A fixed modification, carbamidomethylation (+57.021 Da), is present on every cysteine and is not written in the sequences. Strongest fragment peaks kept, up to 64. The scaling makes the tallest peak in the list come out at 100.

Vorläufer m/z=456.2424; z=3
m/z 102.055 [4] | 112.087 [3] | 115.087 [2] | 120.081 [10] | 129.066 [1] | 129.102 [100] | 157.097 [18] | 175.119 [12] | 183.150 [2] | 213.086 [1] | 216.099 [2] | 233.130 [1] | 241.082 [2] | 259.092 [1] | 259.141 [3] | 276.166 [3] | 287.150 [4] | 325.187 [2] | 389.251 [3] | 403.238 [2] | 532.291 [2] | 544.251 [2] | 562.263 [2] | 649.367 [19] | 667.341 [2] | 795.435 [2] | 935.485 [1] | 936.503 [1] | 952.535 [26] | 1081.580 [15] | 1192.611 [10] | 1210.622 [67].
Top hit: GVEEFRPYITR, probability 99%
Modifications: none; Molecular formula: C62H95N17O18; Share of listed intensity explained: 94%; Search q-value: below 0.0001; From protein: Large ribosomal subunit protein uL14 (rpl14p, A0A060HD91); Residues: 14-24; Organism: Nitrososphaera viennensis; Measured neutral mass: 1365.705 Da
Peaks accounted for: Imm-E = 102.055, Imm-R-NH3 = 112.087, Imm-F = 120.081, a2 = 129.102, b2 = 157.097, y1 = 175.119, int(EE-H2O) = 241.082, int(EE) = 259.092, y2-NH3 = 259.141, y2 = 276.166, y5^2+ = 325.187, y3 = 389.251, y6^2+ = 403.238, y8-H2O^2+ = 532.291, int(EEFR) = 562.263, y5 = 649.367, y7 = 952.535, y8 = 1081.580, b10 = 1192.611, y9 = 1210.622

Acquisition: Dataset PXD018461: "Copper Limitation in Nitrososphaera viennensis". The specimen is from Nitrososphaera viennensis EN76. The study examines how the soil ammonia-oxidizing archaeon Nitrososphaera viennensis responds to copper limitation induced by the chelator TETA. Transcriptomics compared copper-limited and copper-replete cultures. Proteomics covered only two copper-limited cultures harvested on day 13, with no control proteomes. The sample: strain: EN76; material: cells; treatment: copper limitation (TETA chelator); time: 13 days; extract: TRIzol protein extract. Proteins were cut into peptides with trypsin. For these measurements the instrument was Q Exactive Plus. These are deconvoluted peaks, so an ion of higher charge, the precursor included, can appear at its 1+ m/z.